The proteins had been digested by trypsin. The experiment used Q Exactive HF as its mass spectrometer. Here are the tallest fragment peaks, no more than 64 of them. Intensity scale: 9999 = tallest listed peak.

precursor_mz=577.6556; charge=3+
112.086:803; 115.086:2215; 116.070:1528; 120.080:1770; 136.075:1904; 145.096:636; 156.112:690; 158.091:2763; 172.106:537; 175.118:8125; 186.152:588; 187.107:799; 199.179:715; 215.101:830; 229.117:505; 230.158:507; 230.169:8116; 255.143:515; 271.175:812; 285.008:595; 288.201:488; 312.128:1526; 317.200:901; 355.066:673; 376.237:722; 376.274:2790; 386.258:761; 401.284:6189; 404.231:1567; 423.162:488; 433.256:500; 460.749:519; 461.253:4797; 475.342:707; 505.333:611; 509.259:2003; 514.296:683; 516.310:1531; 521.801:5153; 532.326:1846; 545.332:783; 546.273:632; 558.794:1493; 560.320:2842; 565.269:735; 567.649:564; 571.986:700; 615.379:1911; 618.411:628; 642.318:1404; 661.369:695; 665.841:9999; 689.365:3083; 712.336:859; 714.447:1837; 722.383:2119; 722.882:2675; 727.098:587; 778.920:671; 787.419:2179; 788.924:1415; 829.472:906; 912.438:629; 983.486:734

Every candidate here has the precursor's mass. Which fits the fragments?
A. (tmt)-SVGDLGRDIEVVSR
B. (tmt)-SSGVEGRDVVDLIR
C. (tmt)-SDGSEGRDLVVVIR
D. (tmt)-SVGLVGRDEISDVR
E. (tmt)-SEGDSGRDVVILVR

B

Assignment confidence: 99%
Ions assigned:
112.086  imm(R-17)
158.091  y1-17
175.118  y1
187.107  DV-28 internal
215.101  DV internal
229.117  VE internal
230.169  whole tag
271.175  y2-17
288.201  y2
317.200  b1
376.237  a2
401.284  y3
404.231  b2
433.256  a3
461.253  b3
509.259  b8^2
516.310  y4
521.801  y9^2
532.326  a4
558.794  b9^2
560.320  b4
615.379  y5
661.369  a5
665.841  b11^2
689.365  b5
714.447  y6
722.383  b12^2
722.882  b12^2+i
778.920  b13^2
829.472  y7